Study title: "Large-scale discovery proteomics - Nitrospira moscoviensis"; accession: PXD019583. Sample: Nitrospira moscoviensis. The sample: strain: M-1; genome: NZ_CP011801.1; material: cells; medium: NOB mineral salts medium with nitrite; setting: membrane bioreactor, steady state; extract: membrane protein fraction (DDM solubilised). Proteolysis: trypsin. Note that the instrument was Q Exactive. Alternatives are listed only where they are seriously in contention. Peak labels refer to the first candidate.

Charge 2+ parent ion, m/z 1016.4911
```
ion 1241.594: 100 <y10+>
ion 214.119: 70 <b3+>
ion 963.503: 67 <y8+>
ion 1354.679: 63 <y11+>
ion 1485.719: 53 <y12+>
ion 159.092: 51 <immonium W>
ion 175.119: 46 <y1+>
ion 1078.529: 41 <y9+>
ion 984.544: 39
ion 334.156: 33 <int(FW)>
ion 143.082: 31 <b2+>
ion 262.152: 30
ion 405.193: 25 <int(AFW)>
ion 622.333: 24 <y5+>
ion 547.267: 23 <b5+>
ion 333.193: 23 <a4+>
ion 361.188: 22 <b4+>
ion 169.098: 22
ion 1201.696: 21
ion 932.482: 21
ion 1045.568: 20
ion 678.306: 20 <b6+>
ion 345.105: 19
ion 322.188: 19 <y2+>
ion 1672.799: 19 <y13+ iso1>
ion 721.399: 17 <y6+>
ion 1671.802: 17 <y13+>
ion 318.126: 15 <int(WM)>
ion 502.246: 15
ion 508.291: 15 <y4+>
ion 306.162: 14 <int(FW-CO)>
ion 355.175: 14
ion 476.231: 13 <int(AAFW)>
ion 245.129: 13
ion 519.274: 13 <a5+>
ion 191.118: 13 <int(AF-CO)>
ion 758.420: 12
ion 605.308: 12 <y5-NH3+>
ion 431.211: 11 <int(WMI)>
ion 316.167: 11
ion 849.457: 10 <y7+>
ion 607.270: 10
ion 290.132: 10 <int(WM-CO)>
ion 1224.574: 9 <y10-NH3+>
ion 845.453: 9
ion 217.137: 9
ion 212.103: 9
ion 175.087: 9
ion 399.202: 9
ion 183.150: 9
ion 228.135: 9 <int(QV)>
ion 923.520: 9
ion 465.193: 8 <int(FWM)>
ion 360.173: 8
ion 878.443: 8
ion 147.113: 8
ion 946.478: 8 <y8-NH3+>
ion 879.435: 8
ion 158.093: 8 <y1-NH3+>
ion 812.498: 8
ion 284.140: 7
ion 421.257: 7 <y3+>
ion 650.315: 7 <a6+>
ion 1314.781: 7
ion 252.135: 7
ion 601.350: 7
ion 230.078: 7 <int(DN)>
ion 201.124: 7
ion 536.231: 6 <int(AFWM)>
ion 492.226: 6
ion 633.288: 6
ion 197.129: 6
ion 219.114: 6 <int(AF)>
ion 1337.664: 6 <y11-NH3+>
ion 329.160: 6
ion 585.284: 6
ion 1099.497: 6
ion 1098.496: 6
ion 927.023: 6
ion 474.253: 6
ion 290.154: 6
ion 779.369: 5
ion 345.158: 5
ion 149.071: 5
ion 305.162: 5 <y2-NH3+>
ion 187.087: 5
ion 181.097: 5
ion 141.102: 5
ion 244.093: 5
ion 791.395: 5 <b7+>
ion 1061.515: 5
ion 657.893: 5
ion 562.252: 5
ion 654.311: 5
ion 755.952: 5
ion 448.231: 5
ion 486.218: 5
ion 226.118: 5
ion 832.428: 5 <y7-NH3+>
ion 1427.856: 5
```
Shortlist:
1. AAAFWMIYDNQVNSVFR	firm
Precursor error: +0.2 ppm; Intensity explained: 65%; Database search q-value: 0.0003; Species: Nitrospira moscoviensis; Measured neutral mass: 2030.968 Da; Residues whose order the peaks leave open: none